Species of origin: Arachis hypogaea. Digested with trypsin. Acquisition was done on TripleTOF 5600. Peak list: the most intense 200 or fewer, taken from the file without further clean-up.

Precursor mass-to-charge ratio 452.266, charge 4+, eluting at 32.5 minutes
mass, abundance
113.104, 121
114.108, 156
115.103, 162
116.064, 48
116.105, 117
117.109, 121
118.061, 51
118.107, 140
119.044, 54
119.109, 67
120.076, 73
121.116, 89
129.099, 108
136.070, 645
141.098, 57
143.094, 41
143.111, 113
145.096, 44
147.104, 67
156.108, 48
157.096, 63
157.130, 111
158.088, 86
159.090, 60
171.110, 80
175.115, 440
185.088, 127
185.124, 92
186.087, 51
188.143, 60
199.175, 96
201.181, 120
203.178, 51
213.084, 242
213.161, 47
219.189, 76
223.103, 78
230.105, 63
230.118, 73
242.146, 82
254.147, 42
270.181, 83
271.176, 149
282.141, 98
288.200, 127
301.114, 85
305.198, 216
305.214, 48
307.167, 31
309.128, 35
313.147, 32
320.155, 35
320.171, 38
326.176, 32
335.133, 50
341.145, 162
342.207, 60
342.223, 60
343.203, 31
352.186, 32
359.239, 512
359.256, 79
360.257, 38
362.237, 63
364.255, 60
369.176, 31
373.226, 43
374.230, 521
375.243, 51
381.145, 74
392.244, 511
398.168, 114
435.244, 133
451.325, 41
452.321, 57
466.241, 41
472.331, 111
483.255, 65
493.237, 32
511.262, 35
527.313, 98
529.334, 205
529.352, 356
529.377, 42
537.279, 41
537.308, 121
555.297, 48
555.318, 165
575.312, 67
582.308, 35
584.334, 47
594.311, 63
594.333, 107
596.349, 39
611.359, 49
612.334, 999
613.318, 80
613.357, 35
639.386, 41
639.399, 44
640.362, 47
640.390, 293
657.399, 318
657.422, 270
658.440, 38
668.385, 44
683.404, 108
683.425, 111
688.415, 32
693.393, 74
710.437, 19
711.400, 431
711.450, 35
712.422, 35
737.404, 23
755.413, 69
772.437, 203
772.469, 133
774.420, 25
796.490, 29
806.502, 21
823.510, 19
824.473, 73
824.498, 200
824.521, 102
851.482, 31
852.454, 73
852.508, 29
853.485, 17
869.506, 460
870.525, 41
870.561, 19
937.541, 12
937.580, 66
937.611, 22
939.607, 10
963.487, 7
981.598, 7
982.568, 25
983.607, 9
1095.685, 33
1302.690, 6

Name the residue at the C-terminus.
Arginine, i.e. R.

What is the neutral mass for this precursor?
That works out to 1805.035 Da: (m/z − 1.00728) × 4.

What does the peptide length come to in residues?
It has 14 residues.

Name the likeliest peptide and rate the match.
[+304.2054]-SYGVLIPDQGIALR, 99%

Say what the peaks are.
113.10: reporter
114.11: reporter
115.10: reporter
116.11: reporter
117.11: reporter
118.11: reporter
119.11: reporter
121.12: reporter
270.18: internal-GVL
271.18: y2-NH3
288.20: y2
301.11: internal-DQG
305.21: tag ion
341.15: internal-PDQ
342.21: y3-NH3
359.24: y3
364.26: a1
392.24: b1
398.17: internal-PDQG
435.24: y8 2+
472.33: y4
527.31: a2
529.35: y5
537.31: b2-H2O
555.32: b2
584.33: a3
594.31: b3-H2O
612.33: b3
640.39: y6-NH3
657.40: y6
683.40: a4
693.39: b4-H2O
711.40: b4
755.41: y7-NH3
772.44: y7
796.49: a5
824.47: b5
851.48: y8-H2O
852.45: y8-NH3
937.58: b6
982.57: y9

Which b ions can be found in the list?
b1, b2, b3, b4, b5 and b6.

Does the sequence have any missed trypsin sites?
No missed sites.